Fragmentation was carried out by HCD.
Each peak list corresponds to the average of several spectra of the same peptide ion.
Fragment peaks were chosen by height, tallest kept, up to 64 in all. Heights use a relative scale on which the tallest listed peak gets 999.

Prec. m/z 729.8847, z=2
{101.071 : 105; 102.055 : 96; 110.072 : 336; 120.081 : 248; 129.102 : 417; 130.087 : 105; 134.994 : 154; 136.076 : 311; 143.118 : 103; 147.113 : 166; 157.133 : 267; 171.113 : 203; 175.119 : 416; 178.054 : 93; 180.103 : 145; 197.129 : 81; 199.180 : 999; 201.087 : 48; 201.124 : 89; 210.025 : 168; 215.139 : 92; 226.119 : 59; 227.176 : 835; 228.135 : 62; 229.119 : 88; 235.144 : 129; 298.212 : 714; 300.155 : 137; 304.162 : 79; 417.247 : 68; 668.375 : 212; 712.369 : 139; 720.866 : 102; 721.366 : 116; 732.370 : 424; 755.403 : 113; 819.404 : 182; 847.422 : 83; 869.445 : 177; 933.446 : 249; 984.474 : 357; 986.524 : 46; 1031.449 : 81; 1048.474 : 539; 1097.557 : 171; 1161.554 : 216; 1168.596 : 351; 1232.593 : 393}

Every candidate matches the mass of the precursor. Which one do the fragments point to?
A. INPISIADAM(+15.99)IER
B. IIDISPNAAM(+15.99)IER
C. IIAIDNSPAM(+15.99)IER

IIAIDNSPAM(+15.99)IER, choice C. Matched b and y fragment ions: 4 for A, 5 for B and 11 for C.

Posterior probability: 99%
Identified fragments:
immonium E 102.06
y1 175.12
a2 199.18
internal ID-CO 201.12
b2 227.18
internal ID 229.12
b3 298.21
internal AID 300.16
y2 304.16
y3 417.25
y6-CH4SO 668.38
p-NH3++ 721.37
y6 732.37
y7-CH4SO 755.40
y7 819.40
y8-CH4SO 869.45
y8 933.45
y9-CH4SO 984.47
y9-NH3 1031.45
y9 1048.47
y10-CH4SO 1097.56
y10 1161.55
y11-CH4SO 1168.60
y11 1232.59